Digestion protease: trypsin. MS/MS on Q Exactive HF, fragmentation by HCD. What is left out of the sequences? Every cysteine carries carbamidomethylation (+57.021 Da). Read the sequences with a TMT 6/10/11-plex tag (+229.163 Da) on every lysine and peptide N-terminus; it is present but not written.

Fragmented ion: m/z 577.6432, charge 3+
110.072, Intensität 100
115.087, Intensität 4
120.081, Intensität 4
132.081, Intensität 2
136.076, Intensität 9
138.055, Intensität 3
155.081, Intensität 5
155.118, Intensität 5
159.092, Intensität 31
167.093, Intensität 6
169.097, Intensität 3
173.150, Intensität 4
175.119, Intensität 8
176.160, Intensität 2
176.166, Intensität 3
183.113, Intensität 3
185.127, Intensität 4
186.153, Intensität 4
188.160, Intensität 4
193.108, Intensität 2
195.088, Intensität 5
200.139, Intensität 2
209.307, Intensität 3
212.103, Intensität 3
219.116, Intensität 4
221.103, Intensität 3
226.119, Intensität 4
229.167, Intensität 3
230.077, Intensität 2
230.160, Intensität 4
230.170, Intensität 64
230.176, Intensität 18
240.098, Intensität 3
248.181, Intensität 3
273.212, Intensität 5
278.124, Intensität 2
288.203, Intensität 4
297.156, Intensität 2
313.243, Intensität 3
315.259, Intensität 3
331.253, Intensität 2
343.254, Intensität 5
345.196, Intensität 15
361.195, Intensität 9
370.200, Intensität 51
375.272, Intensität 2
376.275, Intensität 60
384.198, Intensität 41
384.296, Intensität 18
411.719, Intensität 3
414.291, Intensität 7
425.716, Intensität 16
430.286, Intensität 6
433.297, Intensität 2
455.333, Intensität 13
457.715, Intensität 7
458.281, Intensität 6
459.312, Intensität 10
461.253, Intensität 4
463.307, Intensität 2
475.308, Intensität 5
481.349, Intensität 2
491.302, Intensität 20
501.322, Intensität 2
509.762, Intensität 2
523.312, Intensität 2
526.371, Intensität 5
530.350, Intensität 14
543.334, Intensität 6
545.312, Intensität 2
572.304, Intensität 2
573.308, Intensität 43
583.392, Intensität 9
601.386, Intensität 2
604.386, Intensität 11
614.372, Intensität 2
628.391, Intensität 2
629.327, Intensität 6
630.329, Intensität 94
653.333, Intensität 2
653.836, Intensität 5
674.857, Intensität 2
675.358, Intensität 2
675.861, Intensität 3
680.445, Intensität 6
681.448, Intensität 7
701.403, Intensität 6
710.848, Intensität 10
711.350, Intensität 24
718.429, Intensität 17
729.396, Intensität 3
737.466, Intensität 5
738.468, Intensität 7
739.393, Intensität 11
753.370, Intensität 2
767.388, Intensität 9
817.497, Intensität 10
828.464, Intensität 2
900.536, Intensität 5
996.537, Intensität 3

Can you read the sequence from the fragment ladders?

The uncharged mass of the precursor at m/z 577.6432 (3+) is 1729.908 Da.

The y ladder begins at 19.018 (water plus a proton) and is read from the C-terminus:
y1 376.275: +357.257 = K(+229.16)
y2 491.302: +115.027 = D
y3 604.386: +113.084 = L/I
y4 718.429: +114.043 = N
y5 817.497: +99.068 = V
Difference between MH+ and the last y ion: 913.42 = a stretch that the mass alone does not identify

Start at 1.007 (a proton) and follow the b series from the N-terminus:
b1 345.196: +344.189 = D with the terminal +229.16
b2 458.281: +113.085 = L/I
b3 573.308: +115.027 = D
b4 630.329: +57.021 = G
b5 767.388: +137.059 = H

Joining the ladders at b 767.388 and y 817.497: 147.04 = M(+15.99)

Record: peptide DIDGHM[+15.9949]VNLDK, matched; mass 1729.907 Da, calculated. The masses do not tell L from I, so that choice is not read from the ladders.

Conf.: very high, 99%
Fragment ions: imm(H) at 110.072; internal GH-CO at 167.093; internal GH at 195.088; tag ion at 230.170; b1 at 345.196; y1 at 376.275; b5^2+ at 384.198; a2 at 430.286; b6^2+ at 457.715; b2 at 458.281; y2 at 491.302; a3 at 545.312; b3 at 573.308; y3 at 604.386; b4 at 630.329; y4-NH3 at 701.403; y4 at 718.429; a5 at 739.393; b5 at 767.388; y5 at 817.497; y6-CH4SO at 900.536